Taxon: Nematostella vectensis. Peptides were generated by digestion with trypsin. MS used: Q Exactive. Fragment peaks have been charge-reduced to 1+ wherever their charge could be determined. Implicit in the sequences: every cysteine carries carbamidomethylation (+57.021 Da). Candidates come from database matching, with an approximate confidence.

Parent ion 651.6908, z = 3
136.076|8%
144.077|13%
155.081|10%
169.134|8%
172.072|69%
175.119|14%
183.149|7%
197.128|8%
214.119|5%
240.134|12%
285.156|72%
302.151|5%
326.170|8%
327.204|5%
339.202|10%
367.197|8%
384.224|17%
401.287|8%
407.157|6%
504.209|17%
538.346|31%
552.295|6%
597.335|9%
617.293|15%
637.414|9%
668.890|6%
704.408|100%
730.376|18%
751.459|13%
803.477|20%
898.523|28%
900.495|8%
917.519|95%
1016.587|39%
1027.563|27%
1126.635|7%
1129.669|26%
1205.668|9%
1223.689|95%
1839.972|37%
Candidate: IPGFSDIPVEFNVHLLR (firm, 99%)
Formula: C92H141N23O24; Theoretical neutral mass: 1952.0520 Da; Mass error: -0.7 ppm; Explained intensity: 40%; Bonds covered: 11 of 16; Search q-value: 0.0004; Precursor neutral mass: 1952.051 Da; Stretches of unproven order: P2-D6
Peak annotations: y10 at 1223.689, y16 at 1839.972, y4 at 538.346, y7 at 898.523, y8 at 1027.563, b7 at 730.376, internal-PGFSD at 504.209, b6 at 617.293, y1 at 175.119, y6 at 751.459, y5 at 637.414, y10-H2O at 1205.668, y3 at 401.287, internal-DIP at 326.170, y9 at 1126.635, a2 at 183.149, internal-GFSD at 407.157, y11++ at 668.890, internal-PGF at 302.151